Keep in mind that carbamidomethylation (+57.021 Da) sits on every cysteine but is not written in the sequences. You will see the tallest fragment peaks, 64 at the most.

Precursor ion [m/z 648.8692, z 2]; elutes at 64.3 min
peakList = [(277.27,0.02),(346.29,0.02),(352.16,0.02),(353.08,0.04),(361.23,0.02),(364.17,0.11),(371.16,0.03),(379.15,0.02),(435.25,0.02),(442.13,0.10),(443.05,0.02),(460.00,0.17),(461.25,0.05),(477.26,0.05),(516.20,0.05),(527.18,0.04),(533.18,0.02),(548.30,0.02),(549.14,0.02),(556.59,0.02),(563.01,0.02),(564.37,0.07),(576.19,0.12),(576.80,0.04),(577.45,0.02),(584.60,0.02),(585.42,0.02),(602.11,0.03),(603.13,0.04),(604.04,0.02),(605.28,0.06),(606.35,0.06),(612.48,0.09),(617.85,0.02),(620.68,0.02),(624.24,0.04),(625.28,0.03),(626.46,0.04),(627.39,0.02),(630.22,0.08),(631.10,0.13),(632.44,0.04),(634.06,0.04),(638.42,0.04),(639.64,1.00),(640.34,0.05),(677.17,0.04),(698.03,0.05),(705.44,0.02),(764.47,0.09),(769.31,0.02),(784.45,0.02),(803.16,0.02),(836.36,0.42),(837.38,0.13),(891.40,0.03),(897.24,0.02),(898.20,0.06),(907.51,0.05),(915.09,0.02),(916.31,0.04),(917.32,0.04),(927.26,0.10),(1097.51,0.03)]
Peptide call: QAGLYSISLPNK(+6) (prob. 0.99)
Modifications: a heavy SILAC label on K12 | Elemental formula: C52[13C]6H95N15O18 | Error: +4.4 ppm | Explained intensity: 34% | Cleavages seen: 5 of 11 | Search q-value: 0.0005 | Source protein: Very-long-chain (3R)-3-hydroxyacyl-CoA dehydratase 2 (Hacd2, Q9D3B1) | Order taken from the database: Q1-A2, G3-Y5, S6-I7, P10-K12
Ions assigned:
- y_3 +PNK(+6), 364.17
- y_4 +L, 477.26
- y_5 +S, 564.37
- y_7 +SI, 764.47
- y_10 +GLY, 1097.51
- b_4-NH3, 353.08
- b_5-NH3, 516.20
- p-H2O^2, 639.64

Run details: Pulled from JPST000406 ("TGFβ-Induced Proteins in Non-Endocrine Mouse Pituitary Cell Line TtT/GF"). The sample material stems from Mus musculus. Experimental condition: strain: TtT/GF; material: cultured cells; silac mix: vehicle (light) and SB431542 TGFβ receptor I inhibitor (heavy); fraction: fraction 20. The proteins were cleaved with trypsin. The data come from LTQ Orbitrap. Fragment m/z values are accurate only to about 0.5.